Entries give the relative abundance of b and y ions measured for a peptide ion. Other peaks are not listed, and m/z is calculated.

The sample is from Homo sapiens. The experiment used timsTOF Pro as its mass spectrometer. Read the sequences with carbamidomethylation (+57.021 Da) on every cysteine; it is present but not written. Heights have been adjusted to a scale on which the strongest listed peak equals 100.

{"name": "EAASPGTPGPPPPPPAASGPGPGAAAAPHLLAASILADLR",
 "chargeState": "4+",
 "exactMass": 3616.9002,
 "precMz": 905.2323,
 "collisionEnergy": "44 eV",
 "mz": [272.124, 288.203, 294.179, 359.156, 456.209, 513.230, 587.351, 614.278, 700.435, 711.331, 768.352, 787.467, 858.504, 865.405, 914.526, 929.541, 943.036, 991.563, 1020.073, 1042.625, 1059.510, 1063.589, 1099.108, 1134.627, 1155.710, 1156.563, 1183.153, 1231.679, 1328.732],
 "height": [86, 92, 96, 81, 15, 64, 35, 59, 69, 14, 33, 35, 54, 68, 60, 17, 72, 59, 45, 77, 100, 72, 51, 29, 31, 63, 37, 44, 56],
 "ion": ["b3", "y2", "y5++", "b4", "b5", "b6", "y5", "b7", "y6", "b8", "b9", "y7", "y8", "b10", "y19++", "y9", "y20++", "y21++", "y22++", "y10", "b12", "y23++", "y24++", "y25++", "y11", "b13", "y26++", "y27++", "y29++"]}

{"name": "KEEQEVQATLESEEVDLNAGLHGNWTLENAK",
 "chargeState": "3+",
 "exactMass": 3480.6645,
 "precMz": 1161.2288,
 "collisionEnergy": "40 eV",
 "mz": [387.187, 515.246, 574.320, 644.289, 705.860, 819.423, 922.923, 1032.511, 1163.551],
 "height": [100, 30, 47, 40, 58, 39, 74, 24, 60],
 "ion": ["b3", "b4", "y5", "b5", "y13++", "y15++", "b16++", "y9", "y21++"]}

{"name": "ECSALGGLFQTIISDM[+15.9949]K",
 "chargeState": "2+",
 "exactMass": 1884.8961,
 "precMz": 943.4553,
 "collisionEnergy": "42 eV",
 "mz": [290.081, 377.113, 409.175, 448.150, 496.207, 561.234, 609.291, 935.429, 1063.488, 1098.550, 1268.656, 1277.620, 1438.761],
 "height": [68, 66, 23, 39, 100, 49, 48, 20, 37, 19, 46, 9, 9],
 "ion": ["b2", "b3", "y3", "b4", "y4", "b5", "y5", "b9", "b10", "y9", "y11", "b12", "y13"]}

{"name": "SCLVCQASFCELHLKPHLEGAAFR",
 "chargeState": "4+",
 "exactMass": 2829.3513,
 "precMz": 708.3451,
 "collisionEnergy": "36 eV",
 "mz": [248.070, 322.187, 361.154, 450.738, 460.222, 464.262, 499.264, 521.283, 563.312, 619.854, 650.326, 688.383, 744.925, 763.410, 809.447, 889.462, 962.996, 997.521, 1006.512, 1042.031, 1091.024, 1106.060, 1125.616, 1186.075],
 "height": [100, 27, 28, 68, 35, 21, 32, 35, 43, 30, 39, 38, 66, 21, 33, 67, 17, 85, 39, 13, 40, 34, 20, 41],
 "ion": ["b2", "y2", "b3", "y8++", "b4", "y4", "y9++", "y5", "y10++", "y11++", "y6", "y12++", "y13++", "y7", "y14++", "y15++", "y16++", "y9", "y17++", "y18++", "b18++", "y19++", "y10", "y20++"]}

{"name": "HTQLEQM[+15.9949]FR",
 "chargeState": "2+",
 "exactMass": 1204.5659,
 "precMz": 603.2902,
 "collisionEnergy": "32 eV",
 "mz": [239.114, 322.187, 367.172, 469.223, 480.257, 597.281, 609.299, 726.324, 737.358, 839.408, 884.393, 967.467, 1031.462, 1068.514],
 "height": [100, 6, 54, 43, 43, 16, 40, 67, 43, 62, 24, 84, 41, 41],
 "ion": ["b2", "y2", "b3", "y3", "b4", "y4", "b5", "y5", "b6", "y6", "b7", "y7", "b8", "y8"]}

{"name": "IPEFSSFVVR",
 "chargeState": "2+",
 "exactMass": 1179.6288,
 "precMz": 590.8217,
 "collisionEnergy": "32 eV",
 "mz": [274.187, 340.187, 373.256, 487.255, 520.324, 607.356, 694.388, 841.457, 970.499, 1067.552],
 "height": [10, 21, 29, 18, 31, 66, 48, 100, 19, 37],
 "ion": ["y2", "b3", "y3", "b4", "y4", "y5", "y6", "y7", "y8", "y9"]}

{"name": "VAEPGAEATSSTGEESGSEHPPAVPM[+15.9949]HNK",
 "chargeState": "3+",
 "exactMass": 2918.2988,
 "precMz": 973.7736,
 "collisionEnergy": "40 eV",
 "mz": [300.155, 371.189, 397.208, 455.234, 525.267, 545.250, 642.303, 654.309, 725.346, 826.394, 909.907, 957.403, 960.431, 1003.947, 1006.514, 1047.463, 1089.975, 1097.987, 1133.506, 1188.035, 1198.027, 1262.056, 1287.570, 1310.583],
 "height": [54, 56, 47, 64, 59, 52, 41, 33, 54, 26, 64, 38, 25, 38, 60, 29, 31, 29, 46, 54, 100, 57, 21, 55],
 "ion": ["b3", "y6++", "b4", "y8++", "b6", "y4", "y5", "b7", "b8", "b9", "y17++", "b20++", "y18++", "y19++", "y9", "y20++", "b23++", "y21++", "y22++", "b25++", "y23++", "y25++", "b14", "y26++"]}

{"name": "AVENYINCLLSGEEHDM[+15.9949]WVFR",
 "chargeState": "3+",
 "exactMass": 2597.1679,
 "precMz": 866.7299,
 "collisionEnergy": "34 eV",
 "mz": [300.155, 577.262, 690.346, 704.801, 754.370, 804.389, 865.396, 954.922, 1011.464, 1092.996, 1135.499, 1150.017, 1214.538],
 "height": [67, 42, 41, 8, 8, 9, 71, 20, 100, 64, 16, 28, 64],
 "ion": ["b3", "b5", "b6", "y11++", "y5", "b7", "b15++", "y15++", "y16++", "y17++", "y8", "y18++", "y19++"]}

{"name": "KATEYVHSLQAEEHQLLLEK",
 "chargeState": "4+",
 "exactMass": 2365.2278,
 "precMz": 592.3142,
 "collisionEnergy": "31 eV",
 "mz": [276.155, 389.239, 415.214, 430.230, 440.766, 458.730, 502.324, 505.287, 515.272, 569.809, 579.301, 593.293, 605.327, 614.820, 615.408, 669.357, 679.341, 692.361, 725.899, 743.466, 743.862, 769.415, 812.392, 829.420, 837.944, 876.421, 880.525, 916.452, 932.963, 969.010, 989.505, 1009.568, 1029.536, 1138.610, 1209.647, 1486.717],
 "height": [65, 41, 88, 61, 67, 46, 58, 50, 59, 77, 45, 72, 45, 78, 50, 46, 38, 61, 32, 98, 50, 90, 40, 31, 55, 44, 47, 18, 44, 100, 42, 9, 37, 32, 61, 22],
 "ion": ["y2", "y3", "b7++", "b4", "y7++", "b8++", "y4", "y8++", "b9++", "y9++", "b10++", "b5", "y10++", "b11++", "y5", "y11++", "b12++", "b6", "y12++", "y6", "b13++", "y13++", "b14++", "b7", "y14++", "b15++", "y7", "b8", "b16++", "y16++", "b17++", "y8", "b9", "y9", "y10", "b13"]}